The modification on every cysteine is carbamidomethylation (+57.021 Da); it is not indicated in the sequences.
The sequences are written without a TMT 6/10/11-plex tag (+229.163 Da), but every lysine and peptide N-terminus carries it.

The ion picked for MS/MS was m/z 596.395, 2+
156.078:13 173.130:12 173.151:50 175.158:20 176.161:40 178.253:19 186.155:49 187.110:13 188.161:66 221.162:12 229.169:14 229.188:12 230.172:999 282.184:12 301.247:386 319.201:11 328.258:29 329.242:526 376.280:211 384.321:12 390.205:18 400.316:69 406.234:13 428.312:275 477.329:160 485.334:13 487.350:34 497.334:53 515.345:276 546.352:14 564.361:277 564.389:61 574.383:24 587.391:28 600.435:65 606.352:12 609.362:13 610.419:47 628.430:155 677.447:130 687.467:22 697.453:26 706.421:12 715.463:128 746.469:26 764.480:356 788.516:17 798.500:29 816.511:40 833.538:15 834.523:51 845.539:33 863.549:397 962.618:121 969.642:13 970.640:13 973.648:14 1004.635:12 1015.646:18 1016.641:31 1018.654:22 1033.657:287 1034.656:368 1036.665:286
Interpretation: VVSLSTK [99%]
Modifications: only the fixed ones; Formula: C48[13C]8H100N10[15N]2O15; Residues the ladder does not order: none
Explained peaks: {"187.110": "VS internal", "230.172": "tag ion", "301.247": "a1", "329.242": "b1", "376.280": "y1", "400.316": "a2", "428.312": "b2", "477.329": "y2", "487.350": "a3", "497.334": "b3-H2O", "515.345": "b3", "546.352": "y3-H2O", "564.361": "y3", "587.391": "prec-H2O²⁺", "600.435": "a4", "610.419": "b4-H2O", "628.430": "b4", "677.447": "y4", "687.467": "a5", "697.453": "b5-H2O", "715.463": "b5", "746.469": "y5-H2O", "764.480": "y5", "788.516": "a6", "798.500": "b6-H2O", "816.511": "b6", "845.539": "y6-H2O", "863.549": "y6"}

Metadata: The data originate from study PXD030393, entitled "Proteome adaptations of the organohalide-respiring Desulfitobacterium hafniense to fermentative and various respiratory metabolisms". The sample analysed here came from Desulfitobacterium hafniense DCB-2. Enzyme used for proteolysis: trypsin. Fragment spectra were generated by HCD and measured on Orbitrap Fusion Lumos.